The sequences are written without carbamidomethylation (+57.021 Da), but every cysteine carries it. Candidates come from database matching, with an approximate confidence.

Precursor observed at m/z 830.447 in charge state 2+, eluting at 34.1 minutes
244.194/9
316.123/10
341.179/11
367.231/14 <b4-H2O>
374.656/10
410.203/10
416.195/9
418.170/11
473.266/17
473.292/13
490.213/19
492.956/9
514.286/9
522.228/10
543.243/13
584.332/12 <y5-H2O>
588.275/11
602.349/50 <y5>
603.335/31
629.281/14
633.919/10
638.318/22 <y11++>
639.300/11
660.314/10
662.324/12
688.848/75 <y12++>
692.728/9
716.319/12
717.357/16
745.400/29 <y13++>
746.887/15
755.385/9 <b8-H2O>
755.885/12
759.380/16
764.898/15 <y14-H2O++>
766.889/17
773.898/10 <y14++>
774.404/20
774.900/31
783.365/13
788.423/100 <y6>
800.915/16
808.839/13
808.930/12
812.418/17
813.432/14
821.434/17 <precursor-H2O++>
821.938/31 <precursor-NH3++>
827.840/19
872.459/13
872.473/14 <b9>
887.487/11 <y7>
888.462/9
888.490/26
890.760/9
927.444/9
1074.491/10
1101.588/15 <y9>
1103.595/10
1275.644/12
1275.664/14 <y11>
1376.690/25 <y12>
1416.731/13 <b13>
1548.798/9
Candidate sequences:
1) IGITSSDVVWETKPK | almost certain
Modified residues: none; Elemental formula: C75H122N18O24; Monoisotopic mass: 1658.8879 Da; Backbone bonds with an ion: 9 of 14; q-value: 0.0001; Termini: one end was not made by the enzyme; Residues the ladder does not order: D7-V8, E11-K13, P14-K15

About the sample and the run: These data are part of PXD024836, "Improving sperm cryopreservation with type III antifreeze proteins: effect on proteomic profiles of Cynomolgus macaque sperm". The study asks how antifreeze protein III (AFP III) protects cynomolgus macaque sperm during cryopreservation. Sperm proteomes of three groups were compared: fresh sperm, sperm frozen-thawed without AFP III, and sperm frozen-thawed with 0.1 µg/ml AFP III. Sample conditions: organism: Macaca fascicularis; material: sperm. Proteolytic enzyme: trypsin. Instrument used: timsTOF Pro.